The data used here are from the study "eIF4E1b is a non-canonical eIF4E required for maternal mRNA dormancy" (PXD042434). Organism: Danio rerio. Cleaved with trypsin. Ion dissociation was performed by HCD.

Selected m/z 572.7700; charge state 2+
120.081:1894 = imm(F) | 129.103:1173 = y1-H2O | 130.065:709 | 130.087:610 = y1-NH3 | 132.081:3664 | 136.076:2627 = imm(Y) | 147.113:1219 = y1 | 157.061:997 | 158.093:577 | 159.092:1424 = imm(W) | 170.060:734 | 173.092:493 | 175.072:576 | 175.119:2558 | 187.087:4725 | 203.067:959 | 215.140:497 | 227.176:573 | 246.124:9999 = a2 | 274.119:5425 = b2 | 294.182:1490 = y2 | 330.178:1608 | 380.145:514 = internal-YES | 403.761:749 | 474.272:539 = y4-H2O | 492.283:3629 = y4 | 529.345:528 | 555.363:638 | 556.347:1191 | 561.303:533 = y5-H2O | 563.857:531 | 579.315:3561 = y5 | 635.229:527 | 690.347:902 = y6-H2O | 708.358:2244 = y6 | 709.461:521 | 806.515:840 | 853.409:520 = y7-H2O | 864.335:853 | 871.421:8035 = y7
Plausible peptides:
* SWYESPTFK (very strong)
Chemical formula: C55H73N11O16 | Mass error: +1.5 ppm | Protein: Angiotensin-converting enzyme (ace, E7FFA5) | Residues: 257-265 | Order not fixed by the main ion series: S1-W2, P6-T7